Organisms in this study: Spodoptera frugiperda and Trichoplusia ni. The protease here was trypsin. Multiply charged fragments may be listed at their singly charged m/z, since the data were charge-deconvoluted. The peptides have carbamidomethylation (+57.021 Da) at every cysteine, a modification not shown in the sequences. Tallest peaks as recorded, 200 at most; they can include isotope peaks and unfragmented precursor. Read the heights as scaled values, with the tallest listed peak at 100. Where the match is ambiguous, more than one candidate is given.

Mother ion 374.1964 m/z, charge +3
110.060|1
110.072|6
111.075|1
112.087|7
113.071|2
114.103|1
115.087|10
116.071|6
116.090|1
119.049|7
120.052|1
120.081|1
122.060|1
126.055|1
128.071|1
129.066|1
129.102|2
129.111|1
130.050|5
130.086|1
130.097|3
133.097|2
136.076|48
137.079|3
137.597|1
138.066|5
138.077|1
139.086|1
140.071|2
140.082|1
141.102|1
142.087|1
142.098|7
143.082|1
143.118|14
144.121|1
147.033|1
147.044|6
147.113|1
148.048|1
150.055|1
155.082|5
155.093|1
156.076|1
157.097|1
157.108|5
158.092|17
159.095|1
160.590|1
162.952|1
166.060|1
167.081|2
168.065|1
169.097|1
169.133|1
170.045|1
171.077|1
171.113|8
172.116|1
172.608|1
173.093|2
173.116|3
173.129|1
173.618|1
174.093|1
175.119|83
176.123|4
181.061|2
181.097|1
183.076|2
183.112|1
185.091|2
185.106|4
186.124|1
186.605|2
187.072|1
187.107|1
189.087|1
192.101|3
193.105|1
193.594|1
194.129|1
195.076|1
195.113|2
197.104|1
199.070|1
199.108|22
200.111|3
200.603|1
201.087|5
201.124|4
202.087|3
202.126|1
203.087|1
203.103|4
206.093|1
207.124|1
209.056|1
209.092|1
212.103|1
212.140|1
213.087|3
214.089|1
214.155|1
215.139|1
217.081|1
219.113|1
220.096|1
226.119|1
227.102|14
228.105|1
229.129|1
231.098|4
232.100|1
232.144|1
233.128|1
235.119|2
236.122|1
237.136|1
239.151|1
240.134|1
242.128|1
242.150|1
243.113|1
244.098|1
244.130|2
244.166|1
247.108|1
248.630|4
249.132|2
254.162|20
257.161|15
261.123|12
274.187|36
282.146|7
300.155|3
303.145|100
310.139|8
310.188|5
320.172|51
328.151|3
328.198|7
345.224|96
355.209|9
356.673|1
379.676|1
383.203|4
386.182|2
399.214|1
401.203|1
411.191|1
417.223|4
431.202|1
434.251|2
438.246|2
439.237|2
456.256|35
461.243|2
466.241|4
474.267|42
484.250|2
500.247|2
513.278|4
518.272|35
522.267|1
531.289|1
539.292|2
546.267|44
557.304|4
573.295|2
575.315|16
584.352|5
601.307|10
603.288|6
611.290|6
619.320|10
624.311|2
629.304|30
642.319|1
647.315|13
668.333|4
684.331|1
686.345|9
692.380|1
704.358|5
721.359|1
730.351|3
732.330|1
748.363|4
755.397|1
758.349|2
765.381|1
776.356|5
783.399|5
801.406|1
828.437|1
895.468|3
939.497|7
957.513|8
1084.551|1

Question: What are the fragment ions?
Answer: imm. R-NH3 112.09 | imm. Y 136.08 | imm. Y iso1 137.08 | y2(2+) 137.60 | int(AV-CO) 143.12 | int(AV-CO) iso1 144.12 | y1-H2O 157.11 | y1-NH3 158.09 | y1-NH3 iso1 159.10 | b2(2+) 160.59 | int(AV) 171.11 | int(AV) iso1 172.12 | int(EA-CO) 173.09 | y3(2+) 173.12 | y3(2+) iso1 173.62 | y1 175.12 | y1 iso1 176.12 | int(EA-H2O) 183.08 | int(PE-CO) 199.11 | int(PE-CO) iso1 200.11 | b3-NH3(2+) 200.60 | int(EA) 201.09 | int(ET-CO) 203.10 | int(PE-H2O) 209.09 | int(ET-H2O) 213.09 | int(ET-H2O) iso1 214.09 | int(PE) 227.10 | int(PE) iso1 228.11 | int(ET) 231.10 | int(ET) iso1 232.10 | int(RP) 254.16 | y2-NH3 257.16 | y2 274.19 | int(EAV-H2O) 282.15 | int(EAV) 300.16 | b2-NH3 303.15 | int(PET-H2O) 310.14 | b2 320.17 | int(PET) 328.15 | y3-NH3 328.20 | y3 345.22 | b6-H2O(2+) 379.68 | int(RPE) 383.20 | b3-H2O 399.21 | int(TEAV) 401.20 | b3 417.22 | y4-H2O 456.26 | y4 474.27 | int(RPET) 484.25 | a4 518.27 | b4 546.27 | y5-H2O 557.30 | y5 575.32 | a5 619.32 | b5-H2O 629.30 | b5 647.32 | y6-H2O 686.35 | y6 704.36 | a6 748.36 | b6-H2O 758.35 | b6 776.36 | y7-H2O 783.40 | y7 801.41 | y8-H2O 939.50 | y8 957.51

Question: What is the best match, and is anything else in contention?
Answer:
  YRPETEAVR	very strong

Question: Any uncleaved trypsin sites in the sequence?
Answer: No missed sites.